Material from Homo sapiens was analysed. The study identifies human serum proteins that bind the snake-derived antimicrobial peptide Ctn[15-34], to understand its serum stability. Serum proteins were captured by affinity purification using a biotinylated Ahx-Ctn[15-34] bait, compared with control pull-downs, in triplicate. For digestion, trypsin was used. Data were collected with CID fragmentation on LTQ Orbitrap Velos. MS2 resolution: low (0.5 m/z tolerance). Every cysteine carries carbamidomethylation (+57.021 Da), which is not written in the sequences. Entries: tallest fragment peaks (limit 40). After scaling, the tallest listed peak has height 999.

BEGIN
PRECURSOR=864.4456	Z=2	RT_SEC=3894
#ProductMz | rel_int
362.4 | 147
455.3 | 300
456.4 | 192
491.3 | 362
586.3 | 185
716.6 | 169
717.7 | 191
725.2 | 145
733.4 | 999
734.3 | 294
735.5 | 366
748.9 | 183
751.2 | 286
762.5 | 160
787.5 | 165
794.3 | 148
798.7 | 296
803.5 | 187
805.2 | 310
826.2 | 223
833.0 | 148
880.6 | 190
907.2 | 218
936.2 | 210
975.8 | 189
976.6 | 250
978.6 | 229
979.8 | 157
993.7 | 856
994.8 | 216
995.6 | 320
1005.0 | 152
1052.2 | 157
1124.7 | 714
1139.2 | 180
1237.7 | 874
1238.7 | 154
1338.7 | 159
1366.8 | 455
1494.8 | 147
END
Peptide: FNKPFVFLMIEQNT
Conf.: 99%
Also possible: none
Molecular formula: C82H122N18O21S
Theoretical neutral mass: 1726.8753 Da
Precursor mass error: +0.8 ppm
Explained intensity: 67%
Backbone bonds with an ion: 9 of 13
Species: Homo sapiens
Specificity: one end was not made by the enzyme
Assignments:
mz,ion
733.4,b6
1237.7,b10
993.7,b8
1124.7,b9
1366.8,b11
735.5,y6
491.3,y4
995.6,y8
805.2,b13^2+
734.3,b6 isotope
976.6,b8-17
978.6,y8-17
994.8,b8 isotope
880.6,b7
586.3,y5-18
716.6,b6-17
1338.7,y11
1238.7,b10 isotope
1494.8,b12
362.4,a3 or y3
725.2,y12-18^2+